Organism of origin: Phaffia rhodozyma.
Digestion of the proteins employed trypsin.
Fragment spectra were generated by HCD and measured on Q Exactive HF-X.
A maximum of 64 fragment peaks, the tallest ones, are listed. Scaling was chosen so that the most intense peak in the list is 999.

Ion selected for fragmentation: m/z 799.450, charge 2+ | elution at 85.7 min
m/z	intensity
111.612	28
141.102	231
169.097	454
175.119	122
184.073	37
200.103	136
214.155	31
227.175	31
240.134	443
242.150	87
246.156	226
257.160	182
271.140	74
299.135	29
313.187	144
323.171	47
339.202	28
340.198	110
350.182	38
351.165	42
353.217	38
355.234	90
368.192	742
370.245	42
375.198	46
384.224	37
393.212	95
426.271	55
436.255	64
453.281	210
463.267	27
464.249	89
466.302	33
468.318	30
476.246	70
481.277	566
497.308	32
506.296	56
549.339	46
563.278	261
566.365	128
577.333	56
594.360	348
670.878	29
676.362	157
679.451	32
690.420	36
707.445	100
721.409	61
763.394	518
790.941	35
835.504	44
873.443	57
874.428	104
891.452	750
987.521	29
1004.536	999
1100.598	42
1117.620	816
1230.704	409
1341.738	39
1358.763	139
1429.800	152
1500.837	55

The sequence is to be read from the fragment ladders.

Charge 2+ and m/z 799.450 put the neutral mass of the precursor at 1596.885 Da.

Series: y; read from: C-terminus; start: water plus a proton (19.018):
y1 175.119: +156.101 = R
y2 246.156: +71.037 = A
y3 375.198: +129.042 = E
y4 476.246: +101.048 = T
y5 563.278: +87.032 = S
y6 676.362: +113.084 = L/I
y7 763.394: +87.032 = S
y8 891.452: +128.058 = Q
y9 1004.536: +113.084 = L/I
y10 1117.620: +113.084 = L/I
y11 1230.704: +113.084 = L/I
y12 1358.763: +128.059 = Q
y13 1429.800: +71.037 = A
y14 1500.837: +71.037 = A
End of the y ladder to MH+: 97.06 = P

b fragments, read from the N-terminus, starting with one proton (1.007):
b2 169.097: +168.090 = a gap (could be A + P, in either order)
b3 240.134: +71.037 = A
b4 368.192: +128.058 = Q
b5 481.277: +113.085 = L/I
b6 594.360: +113.083 = L/I
b7 707.445: +113.085 = L/I
b8 835.504: +128.059 = Q

Sequence matched: PAAQLLLQSISTEAR (theoretical mass 1596.884 Da). The masses do not tell L from I, so that choice is not read from the ladders.

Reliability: 99%
Ion assignments:
1004.536,y9
1117.620,y10
891.452,y8
368.192,b4
481.277,b5
763.394,y7
169.097,b2
240.134,b3
1230.704,y11
594.360,b6
563.278,y5
141.102,a2
246.156,y2
453.281,a5
676.362,y6
1429.800,y13
313.187,internal AQL
1358.763,y12
200.103,internal AQ
566.365,a6
175.119,y1
340.198,a4
874.428,y8-NH3
707.445,b7
355.234,internal QLL
464.249,b5-NH3
242.150,internal QL
271.140,internal AAQ
476.246,y4
873.443,y8-H2O
577.333,b6-NH3
426.271,internal AQLL
1500.837,y14
375.198,y3
835.504,b8
1100.598,y10-NH3
351.165,b4-NH3
1341.738,y12-NH3
350.182,b4-H2O
384.224,internal AAQL
690.420,b7-NH3
790.941,parent-NH3^2
679.451,a7
227.175,internal LL
214.155,internal QL-CO
468.318,internal QLLL
670.878,y12-H2O^2
463.267,b5-H2O